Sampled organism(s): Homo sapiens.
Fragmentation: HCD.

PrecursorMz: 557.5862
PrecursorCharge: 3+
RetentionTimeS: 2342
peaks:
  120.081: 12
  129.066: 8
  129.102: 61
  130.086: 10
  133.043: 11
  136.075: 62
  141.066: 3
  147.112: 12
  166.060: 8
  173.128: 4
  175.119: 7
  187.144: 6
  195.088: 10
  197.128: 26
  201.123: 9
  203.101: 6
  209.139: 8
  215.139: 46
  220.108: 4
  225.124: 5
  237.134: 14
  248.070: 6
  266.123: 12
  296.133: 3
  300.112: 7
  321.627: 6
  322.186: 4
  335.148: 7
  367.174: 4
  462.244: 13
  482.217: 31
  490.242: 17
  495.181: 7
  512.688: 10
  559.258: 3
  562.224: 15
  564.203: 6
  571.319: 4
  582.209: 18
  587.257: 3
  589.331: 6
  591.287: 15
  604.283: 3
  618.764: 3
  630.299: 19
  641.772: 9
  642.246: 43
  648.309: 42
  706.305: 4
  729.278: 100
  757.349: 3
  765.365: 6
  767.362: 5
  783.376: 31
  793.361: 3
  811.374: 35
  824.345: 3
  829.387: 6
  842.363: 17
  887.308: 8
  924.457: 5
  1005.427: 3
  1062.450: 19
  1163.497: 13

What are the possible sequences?
ELAGHTGYLSC[+57.0215]C[+57.0215]RF
Confidence: 0.99
Competing matches: none

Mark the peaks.
mz,ion
120.08,F immonium
129.07,internal-AG
133.04,C(cam) immonium
136.08,Y immonium
173.13,internal-LS-CO
195.09,internal-GH
201.12,internal-LS
215.14,a2
225.12,b2-H2O
248.07,internal-SC[+57.0215]
266.12,internal-AGH
296.13,internal-GHT
321.63,y4^2
322.19,y2
367.17,internal-AGHT
482.22,y3
490.24,b5-H2O
564.20,internal-SC[+57.0215]C[+57.0215]R
591.29,b6-H2O
641.77,y10-H2O^2
642.25,y4
648.31,b7-H2O
729.28,y5
811.37,b8-H2O
824.35,y6-H2O
829.39,b8
842.36,y6
924.46,b9-H2O
1005.43,y7
1062.45,y8
1163.50,y9